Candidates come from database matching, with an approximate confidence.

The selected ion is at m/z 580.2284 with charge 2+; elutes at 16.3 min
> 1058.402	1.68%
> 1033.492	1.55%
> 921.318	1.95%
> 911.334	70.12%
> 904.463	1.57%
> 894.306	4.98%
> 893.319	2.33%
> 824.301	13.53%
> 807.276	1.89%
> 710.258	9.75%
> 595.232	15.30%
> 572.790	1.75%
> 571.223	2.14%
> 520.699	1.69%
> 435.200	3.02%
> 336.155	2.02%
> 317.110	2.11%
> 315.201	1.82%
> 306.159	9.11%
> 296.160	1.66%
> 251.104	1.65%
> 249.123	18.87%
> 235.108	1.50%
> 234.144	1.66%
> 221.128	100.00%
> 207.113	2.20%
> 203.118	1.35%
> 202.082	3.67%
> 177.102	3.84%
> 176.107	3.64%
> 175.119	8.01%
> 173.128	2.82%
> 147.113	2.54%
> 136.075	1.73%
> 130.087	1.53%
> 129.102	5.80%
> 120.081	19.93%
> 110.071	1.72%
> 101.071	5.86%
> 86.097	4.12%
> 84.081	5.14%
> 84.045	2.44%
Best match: TFSNDC[+57.0215]EMR
Confidence: 0.99
Other possibilities: none
Molecular formula: C45H70N14O18S2 | Matched intensity: 85% | Protein match: Neuropeptide (NEZAVI_LOCUS15371, A0A9P0MWL3) | Residues: 47-55 | Protein's organism: Nezara viridula | Order taken from the database: none
Marked peaks:
* 175.119 = y1
* 306.159 = y2
* 435.200 = y3
* 595.232 = y4
* 710.258 = y5
* 824.301 = y6
* 911.334 = y7
* 1058.402 = y8
* 249.123 = b2
* 336.155 = b3
* 807.276 = y6-NH3
* 893.319 = y7-H2O
* 894.306 = y7-NH3
* 520.699 = y8-H2O++
* 221.128 = a2
* 571.223 = precursor-H2O++
* 202.082 = internal SN
* 207.113 = internal FS-CO
* 235.108 = internal FS
* 317.110 = internal SND
* 84.045 = Imm-E-H2O
* 120.081 = Imm-F

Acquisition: Organism(s): Nezara viridula. Recorded for this sample: material: salivary glands; sex and stage: mature female; extract: soluble protein extract, trypsin digest. Proteolytic enzyme: trypsin. For these measurements the instrument was Q Exactive Plus.